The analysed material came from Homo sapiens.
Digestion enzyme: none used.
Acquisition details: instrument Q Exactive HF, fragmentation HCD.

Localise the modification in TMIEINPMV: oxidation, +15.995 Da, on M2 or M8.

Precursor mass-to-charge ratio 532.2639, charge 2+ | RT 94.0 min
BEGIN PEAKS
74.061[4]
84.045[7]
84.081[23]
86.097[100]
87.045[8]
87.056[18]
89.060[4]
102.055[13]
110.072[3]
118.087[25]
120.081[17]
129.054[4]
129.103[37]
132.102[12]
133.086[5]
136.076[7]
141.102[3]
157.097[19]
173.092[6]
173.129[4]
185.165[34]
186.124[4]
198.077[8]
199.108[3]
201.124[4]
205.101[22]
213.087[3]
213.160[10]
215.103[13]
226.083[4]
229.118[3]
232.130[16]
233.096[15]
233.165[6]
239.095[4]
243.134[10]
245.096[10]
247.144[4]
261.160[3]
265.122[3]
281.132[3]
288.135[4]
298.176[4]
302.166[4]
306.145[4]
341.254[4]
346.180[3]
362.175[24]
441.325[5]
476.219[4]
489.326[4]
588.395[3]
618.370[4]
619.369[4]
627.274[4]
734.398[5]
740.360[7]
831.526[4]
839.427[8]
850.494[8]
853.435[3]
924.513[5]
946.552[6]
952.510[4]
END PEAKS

Checked against b2 at 233.096, y2 at 265.122 and y4 at 476.219: M8 fits, no fit for M2. The modified residue is M8: TMIEINPM[Oxidation]V.

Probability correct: 99%
Matched peaks: 118.087 y1; 265.122 y2; 362.175 y3; 476.219 y4; 233.096 b2; 346.180 b3; 201.124 y2-CH4SO; 298.176 y3-CH4SO; 74.061 a1; 205.101 a2; 84.045 imm E-H2O; 86.097 imm L/I; 87.056 imm N; 102.055 imm E